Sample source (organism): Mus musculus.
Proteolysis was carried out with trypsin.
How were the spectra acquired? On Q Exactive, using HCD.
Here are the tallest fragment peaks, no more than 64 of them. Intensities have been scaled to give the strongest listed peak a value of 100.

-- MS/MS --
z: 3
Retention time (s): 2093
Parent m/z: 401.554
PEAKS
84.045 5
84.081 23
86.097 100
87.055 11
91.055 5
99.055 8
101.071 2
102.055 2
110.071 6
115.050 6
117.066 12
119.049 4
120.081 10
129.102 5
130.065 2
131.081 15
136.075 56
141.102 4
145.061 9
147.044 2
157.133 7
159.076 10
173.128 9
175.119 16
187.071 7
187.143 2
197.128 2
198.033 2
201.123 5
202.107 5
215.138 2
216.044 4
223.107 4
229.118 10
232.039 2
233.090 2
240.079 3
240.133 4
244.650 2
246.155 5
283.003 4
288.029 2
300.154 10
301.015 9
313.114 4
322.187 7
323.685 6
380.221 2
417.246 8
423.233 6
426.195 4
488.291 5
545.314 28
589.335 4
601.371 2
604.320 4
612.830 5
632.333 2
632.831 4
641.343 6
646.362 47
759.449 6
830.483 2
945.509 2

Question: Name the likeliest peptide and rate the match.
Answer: GSIDAITGK[+114.0429]AR
Estimated probability: 99%

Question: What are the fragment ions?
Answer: y1 at 175.12 | y2 at 246.16 | y3 at 488.29 | y3^2+ at 244.65 | y4 at 545.31 | y5 at 646.36 | y5^2+ at 323.69 | y6 at 759.45 | y7 at 830.48 | y8 at 945.51 | b2 at 145.06 | b3-H2O at 240.13 | b5-H2O at 426.20 | a2 at 117.07 | int TG-CO at 131.08 | int TG at 159.08 | int SI-CO at 173.13 | int DA at 187.07 | int IT-CO at 187.14 | int IT-H2O at 197.13 | int SI at 201.12 | int IT at 215.14 | int ID at 229.12 | int IDA at 300.15 | L/I immonium at 86.10

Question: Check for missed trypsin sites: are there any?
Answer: None were missed.

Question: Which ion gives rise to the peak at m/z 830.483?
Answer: The annotation at m/z 830.483 is y7, which stands for the last 7 residues (AITGKAR), charge 1+.

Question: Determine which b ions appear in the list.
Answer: b2.

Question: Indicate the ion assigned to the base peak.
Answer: m/z 86.097, ion L/I immonium, the immonium ion of leucine or isoleucine.